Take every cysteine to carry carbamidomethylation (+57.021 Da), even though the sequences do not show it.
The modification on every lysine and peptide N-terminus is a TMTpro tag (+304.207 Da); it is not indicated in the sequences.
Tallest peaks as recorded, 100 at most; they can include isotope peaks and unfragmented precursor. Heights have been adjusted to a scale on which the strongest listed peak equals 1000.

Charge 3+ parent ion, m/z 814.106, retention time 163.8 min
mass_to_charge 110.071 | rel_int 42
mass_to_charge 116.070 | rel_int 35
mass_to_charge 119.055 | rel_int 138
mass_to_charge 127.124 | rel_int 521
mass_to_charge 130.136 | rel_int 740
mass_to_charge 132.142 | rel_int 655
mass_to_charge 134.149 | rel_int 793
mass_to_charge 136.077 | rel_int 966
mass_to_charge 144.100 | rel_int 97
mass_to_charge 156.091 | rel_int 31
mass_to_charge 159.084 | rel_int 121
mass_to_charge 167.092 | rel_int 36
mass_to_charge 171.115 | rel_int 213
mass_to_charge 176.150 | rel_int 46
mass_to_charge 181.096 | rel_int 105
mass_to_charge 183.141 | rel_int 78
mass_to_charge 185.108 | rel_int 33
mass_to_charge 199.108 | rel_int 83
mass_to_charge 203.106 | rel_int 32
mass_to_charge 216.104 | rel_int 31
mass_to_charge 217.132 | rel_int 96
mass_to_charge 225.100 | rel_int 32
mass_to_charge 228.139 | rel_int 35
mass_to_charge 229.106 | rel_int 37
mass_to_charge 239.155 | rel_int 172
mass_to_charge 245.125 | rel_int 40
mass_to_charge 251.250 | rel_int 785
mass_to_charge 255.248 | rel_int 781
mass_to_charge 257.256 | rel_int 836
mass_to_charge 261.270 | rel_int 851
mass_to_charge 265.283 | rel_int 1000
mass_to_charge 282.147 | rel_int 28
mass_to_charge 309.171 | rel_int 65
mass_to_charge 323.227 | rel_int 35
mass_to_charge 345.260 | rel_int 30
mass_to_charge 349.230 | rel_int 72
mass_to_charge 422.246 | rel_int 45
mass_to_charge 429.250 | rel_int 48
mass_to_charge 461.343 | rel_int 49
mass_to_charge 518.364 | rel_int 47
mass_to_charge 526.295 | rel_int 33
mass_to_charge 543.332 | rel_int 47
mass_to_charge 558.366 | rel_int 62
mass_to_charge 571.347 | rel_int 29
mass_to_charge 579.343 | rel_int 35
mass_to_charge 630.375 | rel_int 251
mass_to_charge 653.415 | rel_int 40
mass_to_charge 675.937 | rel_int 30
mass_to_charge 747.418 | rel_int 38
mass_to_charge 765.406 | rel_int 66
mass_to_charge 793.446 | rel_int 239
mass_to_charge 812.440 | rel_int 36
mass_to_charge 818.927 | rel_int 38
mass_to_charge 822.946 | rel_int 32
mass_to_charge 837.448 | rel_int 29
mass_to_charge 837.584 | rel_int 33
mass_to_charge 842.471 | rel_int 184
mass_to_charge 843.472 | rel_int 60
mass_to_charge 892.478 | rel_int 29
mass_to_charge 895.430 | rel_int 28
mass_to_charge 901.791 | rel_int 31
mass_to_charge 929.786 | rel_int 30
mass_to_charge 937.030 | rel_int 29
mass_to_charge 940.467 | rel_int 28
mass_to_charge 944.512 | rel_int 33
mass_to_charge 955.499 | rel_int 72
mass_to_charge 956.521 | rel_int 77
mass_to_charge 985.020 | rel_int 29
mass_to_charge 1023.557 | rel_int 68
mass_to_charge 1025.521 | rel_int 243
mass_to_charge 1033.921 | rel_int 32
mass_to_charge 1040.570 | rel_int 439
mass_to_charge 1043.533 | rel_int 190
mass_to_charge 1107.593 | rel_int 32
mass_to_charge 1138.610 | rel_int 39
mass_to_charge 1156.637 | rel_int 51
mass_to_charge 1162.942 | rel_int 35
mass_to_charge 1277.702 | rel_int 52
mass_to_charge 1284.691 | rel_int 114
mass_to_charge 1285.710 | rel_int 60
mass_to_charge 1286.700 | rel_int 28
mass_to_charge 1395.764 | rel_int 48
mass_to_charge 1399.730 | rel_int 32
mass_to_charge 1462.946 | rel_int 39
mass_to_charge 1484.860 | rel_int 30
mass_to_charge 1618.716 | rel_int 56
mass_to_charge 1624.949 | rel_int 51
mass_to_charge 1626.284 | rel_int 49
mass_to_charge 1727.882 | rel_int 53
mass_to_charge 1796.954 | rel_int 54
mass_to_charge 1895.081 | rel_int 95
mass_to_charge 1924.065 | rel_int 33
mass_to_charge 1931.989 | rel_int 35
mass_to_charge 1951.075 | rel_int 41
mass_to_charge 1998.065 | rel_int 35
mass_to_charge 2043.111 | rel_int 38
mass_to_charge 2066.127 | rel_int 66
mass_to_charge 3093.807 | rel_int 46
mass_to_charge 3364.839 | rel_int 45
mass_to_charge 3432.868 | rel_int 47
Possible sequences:
#1 PLDYYSIPFPTPTTPLTGR (prob. 0.99)
Modifications: only the fixed ones; Bond coverage: 9 of 18; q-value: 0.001; Taxon: Cricetulus griseus; Observed mass: 2439.296 Da; Cleavage: one end was not made by the enzyme; Stretches of unproven order: P1-D3, P8-F9, P10-T11, P12-T13, P15-R19
What each peak is: immonium Y 136.077, tag reporter 134.149, tag reporter 130.136, tag reporter 132.142, tag reporter 127.124, y10 1040.570, b3 630.375, b6-18 1025.521, b4 793.446, b6 1043.533, y8 842.471, y12 1284.691, b5 956.521, y10-17 1023.557, y8 isotope 843.472, b13 1796.954, b7 1156.637, y4-17 429.250, y5 543.332, y5-17 526.295

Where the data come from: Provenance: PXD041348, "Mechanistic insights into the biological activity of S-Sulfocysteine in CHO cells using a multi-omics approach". In terms of species, the sample is from Cricetulus griseus. Proteolytic enzyme: trypsin. Instrument = timsTOF Pro.